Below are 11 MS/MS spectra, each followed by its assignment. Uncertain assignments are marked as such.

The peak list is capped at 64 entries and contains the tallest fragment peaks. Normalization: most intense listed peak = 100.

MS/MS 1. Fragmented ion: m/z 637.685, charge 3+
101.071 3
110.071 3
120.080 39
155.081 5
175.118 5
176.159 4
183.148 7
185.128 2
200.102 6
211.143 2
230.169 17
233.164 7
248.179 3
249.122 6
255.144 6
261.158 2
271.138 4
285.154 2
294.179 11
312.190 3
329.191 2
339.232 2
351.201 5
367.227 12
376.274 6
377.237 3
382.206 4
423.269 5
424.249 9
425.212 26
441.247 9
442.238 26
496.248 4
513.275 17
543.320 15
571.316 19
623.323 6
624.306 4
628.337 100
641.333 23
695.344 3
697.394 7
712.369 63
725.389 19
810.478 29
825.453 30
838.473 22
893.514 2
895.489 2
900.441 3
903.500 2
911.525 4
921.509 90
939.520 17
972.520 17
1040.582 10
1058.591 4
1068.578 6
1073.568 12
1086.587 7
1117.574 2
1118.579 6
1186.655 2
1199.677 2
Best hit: [+229.1629]-HGFGPLTFIAQAP[+15.9949]GPR 0.75
Interpreted peaks:
101.071 → imm(Q)
110.071 → imm(H)
120.080 → imm(F)
155.081 → GP internal
175.118 → y1
183.148 → PL-CO internal
185.128 → IA internal
200.102 → AQ internal
211.143 → PL internal
230.169 → whole tag
233.164 → FI-CO internal
249.122 → TF internal
255.144 → y2-NH3
261.158 → FI internal
271.138 → AQA internal
294.179 → PLT-H2O internal
312.190 → PLT internal
329.191 → y3
339.232 → a1
367.227 → b1
424.249 → b2
425.212 → y4-NH3
442.238 → y4
496.248 → y5-NH3
513.275 → y5
543.320 → a3
571.316 → b3
624.306 → y6-NH3
628.337 → b4
641.333 → y6
695.344 → y7-NH3
697.394 → a5
712.369 → y7
725.389 → b5
810.478 → a6
825.453 → y8
838.473 → b6
911.525 → a7
921.509 → b7-H2O
939.520 → b7
972.520 → y9
1058.591 → a8
1068.578 → b8-H2O
1073.568 → y10
1086.587 → b8
1186.655 → y11
1199.677 → b9

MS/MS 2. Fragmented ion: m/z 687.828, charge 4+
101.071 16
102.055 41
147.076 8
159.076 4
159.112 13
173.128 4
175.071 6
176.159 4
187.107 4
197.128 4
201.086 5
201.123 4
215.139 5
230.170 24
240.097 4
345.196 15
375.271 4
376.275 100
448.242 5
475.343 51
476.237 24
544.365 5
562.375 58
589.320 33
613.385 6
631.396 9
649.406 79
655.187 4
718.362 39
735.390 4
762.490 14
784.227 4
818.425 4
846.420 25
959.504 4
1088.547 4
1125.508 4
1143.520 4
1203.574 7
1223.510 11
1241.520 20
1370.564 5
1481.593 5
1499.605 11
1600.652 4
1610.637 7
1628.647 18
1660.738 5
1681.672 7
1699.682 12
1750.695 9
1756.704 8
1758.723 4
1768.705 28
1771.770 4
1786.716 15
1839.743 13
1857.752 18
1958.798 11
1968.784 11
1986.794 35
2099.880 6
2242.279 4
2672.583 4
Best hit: [+229.1629]-DMLEQLEDEEEASAELSSVK[+229.1629] and a calcium ion in place of two protons (+37.947 Da), position not fixed by the fragments 0.90
From protein: Myosin motor domain-containing protein (NEMVEDRAFT_v1g60683, A7RUF8)
Interpreted peaks:
101.071 → imm(Q)
102.055 → imm(E)
147.076 → SS-CO internal
159.076 → AS internal
159.112 → SV-CO internal
173.128 → LS-CO internal
175.071 → SS internal
187.107 → SV internal
201.086 → EA internal
201.123 → LS internal
230.170 → whole tag
345.196 → b1
376.275 → y1
448.242 → a2
475.343 → y2
476.237 → b2
544.365 → y3-H2O
562.375 → y3
589.320 → b3
631.396 → y4-H2O
649.406 → y4
718.362 → b4
762.490 → y5
818.425 → a5
846.420 → b5
959.504 → b6
1088.547 → b7
1203.574 → b8
1370.564 → b9
1481.593 → b10-H2O
1499.605 → b10
1600.652 → a11
1610.637 → b11-H2O
1628.647 → b11
1660.738 → y13
1681.672 → b12-H2O
1699.682 → b12
1758.723 → a13
1768.705 → b13-H2O
1771.770 → y14-H2O
1786.716 → b13
1839.743 → b14-H2O
1857.752 → b14
1958.798 → a15
1968.784 → b15-H2O
1986.794 → b15
2099.880 → b16

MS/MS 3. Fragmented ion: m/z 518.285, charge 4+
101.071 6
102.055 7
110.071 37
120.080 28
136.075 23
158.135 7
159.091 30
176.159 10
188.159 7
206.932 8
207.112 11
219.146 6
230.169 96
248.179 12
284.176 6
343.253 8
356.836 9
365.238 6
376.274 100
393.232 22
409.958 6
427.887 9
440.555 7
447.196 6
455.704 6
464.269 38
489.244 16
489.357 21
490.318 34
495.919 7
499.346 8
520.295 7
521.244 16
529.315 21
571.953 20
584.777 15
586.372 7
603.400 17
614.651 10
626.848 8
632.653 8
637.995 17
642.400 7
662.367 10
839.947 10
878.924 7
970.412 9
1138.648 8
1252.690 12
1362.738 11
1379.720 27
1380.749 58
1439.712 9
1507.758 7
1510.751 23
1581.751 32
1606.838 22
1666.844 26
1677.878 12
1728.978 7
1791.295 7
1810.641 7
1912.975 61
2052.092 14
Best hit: unidentified

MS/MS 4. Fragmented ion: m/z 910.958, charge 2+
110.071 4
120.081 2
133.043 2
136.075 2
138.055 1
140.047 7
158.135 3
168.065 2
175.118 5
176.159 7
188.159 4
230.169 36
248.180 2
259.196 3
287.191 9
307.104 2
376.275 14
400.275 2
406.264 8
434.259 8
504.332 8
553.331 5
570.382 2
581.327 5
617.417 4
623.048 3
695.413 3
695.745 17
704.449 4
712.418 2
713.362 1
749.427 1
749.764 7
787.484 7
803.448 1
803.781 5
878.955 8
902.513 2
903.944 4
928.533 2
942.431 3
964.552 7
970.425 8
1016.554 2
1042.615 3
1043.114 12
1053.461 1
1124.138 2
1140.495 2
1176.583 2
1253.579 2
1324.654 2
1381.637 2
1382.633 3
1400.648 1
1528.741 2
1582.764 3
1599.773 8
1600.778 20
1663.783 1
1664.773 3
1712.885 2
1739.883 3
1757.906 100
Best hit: [+229.1629]-GFFC[+57.0215]NDM[+15.9949]SIQK[+229.1629] 0.99
Formula: C74[13C]8H127N17[15N]2O23S2; Matched intensity: 35%; Cleavages seen: 8 of 10; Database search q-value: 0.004; From protein: Phosphatidic acid phosphatase type 2/haloperoxidase domain-containing protein (NEMVEDRAFT_v1g14389, A7SMY4)
Interpreted peaks:
120.081 → imm(F)
133.043 → imm(C(cam))
230.169 → whole tag
259.196 → a1
287.191 → b1
376.275 → y1
406.264 → a2
434.259 → b2
504.332 → y2
553.331 → a3
581.327 → b3
617.417 → y3
704.449 → y4
787.484 → y5-CH4SO
878.955 → p-CH4SO++
902.513 → y6-CH4SO
942.431 → a6
970.425 → b6
1016.554 → y7-CH4SO
1053.461 → b7-CH4SO
1140.495 → b8-CH4SO
1176.583 → y8-CH4SO
1253.579 → b9-CH4SO
1381.637 → b10-CH4SO

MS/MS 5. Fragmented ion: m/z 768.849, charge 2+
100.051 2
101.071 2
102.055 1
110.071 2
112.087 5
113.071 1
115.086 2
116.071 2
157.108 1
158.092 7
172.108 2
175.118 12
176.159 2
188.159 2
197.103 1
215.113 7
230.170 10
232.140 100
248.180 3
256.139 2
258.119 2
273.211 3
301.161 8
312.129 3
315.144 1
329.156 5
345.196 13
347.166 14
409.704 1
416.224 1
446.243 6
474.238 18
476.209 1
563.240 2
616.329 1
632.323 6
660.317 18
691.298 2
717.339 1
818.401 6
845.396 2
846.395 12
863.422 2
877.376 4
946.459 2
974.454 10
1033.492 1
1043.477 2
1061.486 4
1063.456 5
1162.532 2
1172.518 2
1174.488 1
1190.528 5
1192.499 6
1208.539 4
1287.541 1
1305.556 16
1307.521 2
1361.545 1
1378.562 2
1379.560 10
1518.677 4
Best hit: [+229.1629]-DEWWQSEN[+0.9840]GR 0.99
Formula: C64[13C]4H94N17[15N]O23; Matched intensity: 82%; Cleavages seen: 9 of 9; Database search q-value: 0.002; From protein: Laminin subunit beta-1 (NEMVEDRAFT_v1g187372, A7S9X8)
Interpreted peaks:
101.071 → imm(Q)
102.055 → imm(E)
112.087 → imm(R-NH3)
157.108 → y1-H2O
158.092 → y1-NH3
175.118 → y1
215.113 → y2-NH3
230.170 → whole tag
232.140 → y2
315.144 → WQ internal
329.156 → y3-H2O
345.196 → b1
347.166 → y3
446.243 → a2
474.238 → b2
476.209 → y4
563.240 → y5
632.323 → a3
660.317 → b3
691.298 → y6
818.401 → a4
846.395 → b4
877.376 → y7
946.459 → a5
974.454 → b5
1033.492 → a6
1043.477 → b6-H2O
1061.486 → b6
1063.456 → y8
1162.532 → a7
1172.518 → b7-H2O
1174.488 → y9-H2O
1190.528 → b7
1192.499 → y9
1287.541 → b8-H2O
1305.556 → b8

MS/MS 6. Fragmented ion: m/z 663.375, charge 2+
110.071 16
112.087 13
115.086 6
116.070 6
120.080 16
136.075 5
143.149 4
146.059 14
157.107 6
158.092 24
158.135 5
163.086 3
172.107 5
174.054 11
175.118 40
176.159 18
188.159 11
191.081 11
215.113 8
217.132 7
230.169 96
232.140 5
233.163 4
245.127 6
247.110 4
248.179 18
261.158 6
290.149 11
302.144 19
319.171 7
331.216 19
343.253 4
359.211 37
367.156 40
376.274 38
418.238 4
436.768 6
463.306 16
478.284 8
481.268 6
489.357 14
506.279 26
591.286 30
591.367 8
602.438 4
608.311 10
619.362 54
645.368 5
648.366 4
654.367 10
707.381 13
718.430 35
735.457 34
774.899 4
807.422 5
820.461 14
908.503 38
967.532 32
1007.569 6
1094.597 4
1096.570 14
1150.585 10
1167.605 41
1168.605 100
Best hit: [+229.1629]-EFLVW[+3.9949]VSGR 0.90
Formula: C59[13C]4H97N14[15N]O16; Matched intensity: 55%; Cleavages seen: 8 of 8; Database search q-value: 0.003; From protein: CAP N-terminal domain-containing protein (NEMVEDRAFT_v1g241879, A7S004)
Interpreted peaks:
112.087 → imm(R-NH3)
120.080 → imm(F)
157.107 → y1-H2O
158.092 → y1-NH3
175.118 → y1
215.113 → y2-NH3
230.169 → whole tag
232.140 → y2
233.163 → FL-CO internal
261.158 → FL internal
290.149 → VW[+3.9949] internal
302.144 → y3-NH3
319.171 → y3
331.216 → a1
359.211 → b1
418.238 → y4
478.284 → a2
506.279 → b2
591.286 → y5-NH3
591.367 → a3
608.311 → y5
619.362 → b3
654.367 → p-H2O++
707.381 → y6
718.430 → b4
820.461 → y7
908.503 → b5
967.532 → y8
1007.569 → b6
1094.597 → b7

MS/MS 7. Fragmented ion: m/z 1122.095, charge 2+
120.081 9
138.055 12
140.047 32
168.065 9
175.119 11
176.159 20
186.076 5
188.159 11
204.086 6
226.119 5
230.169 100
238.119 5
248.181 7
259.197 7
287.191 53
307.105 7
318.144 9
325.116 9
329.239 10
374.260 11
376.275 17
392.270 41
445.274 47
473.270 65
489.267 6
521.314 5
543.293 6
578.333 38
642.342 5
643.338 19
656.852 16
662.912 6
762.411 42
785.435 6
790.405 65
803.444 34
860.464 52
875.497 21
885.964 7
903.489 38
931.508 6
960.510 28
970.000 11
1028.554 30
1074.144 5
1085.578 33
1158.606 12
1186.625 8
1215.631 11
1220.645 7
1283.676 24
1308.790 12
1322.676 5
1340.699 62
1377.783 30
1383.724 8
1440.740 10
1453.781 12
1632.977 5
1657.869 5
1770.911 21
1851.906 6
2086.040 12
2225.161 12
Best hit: unidentified

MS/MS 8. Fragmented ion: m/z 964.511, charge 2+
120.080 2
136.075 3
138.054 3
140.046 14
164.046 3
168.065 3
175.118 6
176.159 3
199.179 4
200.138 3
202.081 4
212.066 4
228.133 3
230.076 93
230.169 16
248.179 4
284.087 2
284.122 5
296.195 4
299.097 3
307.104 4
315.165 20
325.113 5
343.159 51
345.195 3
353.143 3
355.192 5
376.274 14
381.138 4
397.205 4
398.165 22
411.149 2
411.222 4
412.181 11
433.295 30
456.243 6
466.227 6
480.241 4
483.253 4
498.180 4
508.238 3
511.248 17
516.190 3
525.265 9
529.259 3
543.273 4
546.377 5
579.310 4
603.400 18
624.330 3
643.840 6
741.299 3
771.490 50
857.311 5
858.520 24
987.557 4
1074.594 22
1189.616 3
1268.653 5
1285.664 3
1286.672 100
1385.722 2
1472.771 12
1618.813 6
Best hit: DNIISVPDSESPAGLGK[+229.1629] 0.99
Formula: C80[13C]4H139N20[15N]O30; Matched intensity: 73%; Cleavages seen: 14 of 16; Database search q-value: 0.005; From protein: VWFA domain-containing protein (NEMVEDRAFT_v1g207953, A7S7E3)
Interpreted peaks:
200.138 → NI-CO internal
202.081 → a2
212.066 → b2-H2O
228.133 → NI internal
230.076 → b2
230.169 → whole tag
315.165 → a3
343.159 → b3
376.274 → y1
433.295 → y2
456.243 → b4
516.190 → PDSES internal
525.265 → b5-H2O
543.273 → b5
546.377 → y3
603.400 → y4
624.330 → b6-H2O
643.840 → y11++
771.490 → y6
858.520 → y7
987.557 → y8
1074.594 → y9
1189.616 → y10
1268.653 → y11-H2O
1286.672 → y11
1472.771 → y13

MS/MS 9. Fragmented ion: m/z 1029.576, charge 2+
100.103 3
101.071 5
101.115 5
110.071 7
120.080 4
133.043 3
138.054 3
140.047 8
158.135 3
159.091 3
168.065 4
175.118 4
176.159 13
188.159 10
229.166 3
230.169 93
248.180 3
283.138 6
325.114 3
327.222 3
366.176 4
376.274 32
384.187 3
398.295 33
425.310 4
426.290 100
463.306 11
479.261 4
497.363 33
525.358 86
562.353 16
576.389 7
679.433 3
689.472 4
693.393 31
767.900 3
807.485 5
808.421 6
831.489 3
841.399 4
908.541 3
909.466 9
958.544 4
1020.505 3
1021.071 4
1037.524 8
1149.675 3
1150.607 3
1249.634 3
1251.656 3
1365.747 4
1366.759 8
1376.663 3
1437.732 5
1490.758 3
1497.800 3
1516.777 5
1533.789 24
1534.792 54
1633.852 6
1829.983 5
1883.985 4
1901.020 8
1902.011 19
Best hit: [+229.1629]-PVVPGQTIQTDMWK[+229.1629] 0.99
Formula: C88[13C]8H154N20[15N]2O25S; Matched intensity: 67%; Cleavages seen: 12 of 13; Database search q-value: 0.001; From protein: Peroxisomal multifunctional enzyme type 2 (NEMVEDRAFT_v1g217427, A7STV7)
Interpreted peaks:
101.071 → imm(Q)
159.091 → imm(W)
230.169 → whole tag
283.138 → PGQ internal
327.222 → b1
376.274 → y1
384.187 → PGQT internal
398.295 → a2
426.290 → b2
497.363 → a3
525.358 → b3
562.353 → y2
679.433 → b5
693.393 → y3
807.485 → b6
808.421 → y4
908.541 → b7
909.466 → y5
1020.505 → y6-NH3
1037.524 → y6
1149.675 → b9
1150.607 → y7
1251.656 → y8
1365.747 → b11
1533.789 → y11

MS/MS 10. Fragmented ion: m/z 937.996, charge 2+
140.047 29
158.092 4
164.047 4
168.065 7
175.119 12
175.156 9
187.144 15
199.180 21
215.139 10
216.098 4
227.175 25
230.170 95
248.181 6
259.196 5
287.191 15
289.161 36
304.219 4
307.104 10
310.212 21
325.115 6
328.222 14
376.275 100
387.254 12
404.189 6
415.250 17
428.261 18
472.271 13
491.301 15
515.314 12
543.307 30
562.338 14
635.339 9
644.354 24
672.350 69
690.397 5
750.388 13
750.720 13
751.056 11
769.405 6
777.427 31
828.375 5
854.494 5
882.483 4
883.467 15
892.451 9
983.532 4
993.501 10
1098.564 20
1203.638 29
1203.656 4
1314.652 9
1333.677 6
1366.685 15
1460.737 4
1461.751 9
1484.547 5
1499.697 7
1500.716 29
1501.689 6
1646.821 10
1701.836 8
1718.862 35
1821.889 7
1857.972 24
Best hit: [+229.1629]-GQGAEPLTDSQADK[+229.1629] 0.99
Formula: C73[13C]8H133N19[15N]2O29; Matched intensity: 56%; Cleavages seen: 13 of 13; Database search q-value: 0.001; From protein: Beta-glucosidase (NEMVEDRAFT_v1g86012, A7RLI8)
Interpreted peaks:
187.144 → LT-CO internal
215.139 → LT internal
216.098 → SQ internal
230.170 → whole tag
259.196 → a1
287.191 → b1
376.275 → y1
387.254 → a2
415.250 → b2
472.271 → b3
491.301 → y2
515.314 → a4
543.307 → b4
562.338 → y3
644.354 → a5
672.350 → b5
690.397 → y4
769.405 → b6
777.427 → y5
854.494 → a7
882.483 → b7
892.451 → y6
983.532 → b8
993.501 → y7
1098.564 → b9
1203.638 → y9
1366.685 → b12-H2O
1460.737 → y12

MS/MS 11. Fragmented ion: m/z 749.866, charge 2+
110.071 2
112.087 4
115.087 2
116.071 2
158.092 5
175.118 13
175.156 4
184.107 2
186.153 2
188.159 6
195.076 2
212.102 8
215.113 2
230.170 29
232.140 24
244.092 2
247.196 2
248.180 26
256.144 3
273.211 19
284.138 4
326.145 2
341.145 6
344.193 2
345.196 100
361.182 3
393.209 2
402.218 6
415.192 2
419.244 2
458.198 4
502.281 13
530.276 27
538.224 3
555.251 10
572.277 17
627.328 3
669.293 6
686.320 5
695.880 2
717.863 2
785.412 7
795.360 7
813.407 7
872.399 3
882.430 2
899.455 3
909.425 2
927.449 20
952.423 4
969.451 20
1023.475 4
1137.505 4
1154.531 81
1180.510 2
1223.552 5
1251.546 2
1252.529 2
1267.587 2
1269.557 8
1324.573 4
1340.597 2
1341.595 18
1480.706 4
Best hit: [+229.1629]-N[+0.9840]GQPWNPNEGR 0.99
Formula: C61[13C]4H96N19[15N]O21; Matched intensity: 76%; Cleavages seen: 9 of 10; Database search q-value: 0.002; From protein: Uncharacterized protein (NEMVEDRAFT_v1g241557, A7RYG4)
Interpreted peaks:
112.087 → imm(R-NH3)
158.092 → y1-NH3
175.118 → y1
184.107 → NP-CO internal
212.102 → NP internal
215.113 → y2-NH3
230.170 → whole tag
232.140 → y2
244.092 → NE internal
256.144 → PW-CO internal
284.138 → PW internal
326.145 → NPN internal
341.145 → PNE internal
345.196 → b1
361.182 → y3
402.218 → b2
458.198 → y4-NH3
502.281 → a3
530.276 → b3
555.251 → y5-NH3
572.277 → y5
627.328 → b4
669.293 → y6-NH3
686.320 → y6
785.412 → a5
813.407 → b5
872.399 → y7
899.455 → a6
927.449 → b6
952.423 → y8-NH3
969.451 → y8
1137.505 → y10-NH3
1154.531 → y10
1267.587 → b9

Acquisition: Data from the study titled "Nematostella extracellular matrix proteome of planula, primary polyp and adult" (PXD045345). Origin (species): Nematostella vectensis. Digested with trypsin. Data were collected on Q Exactive.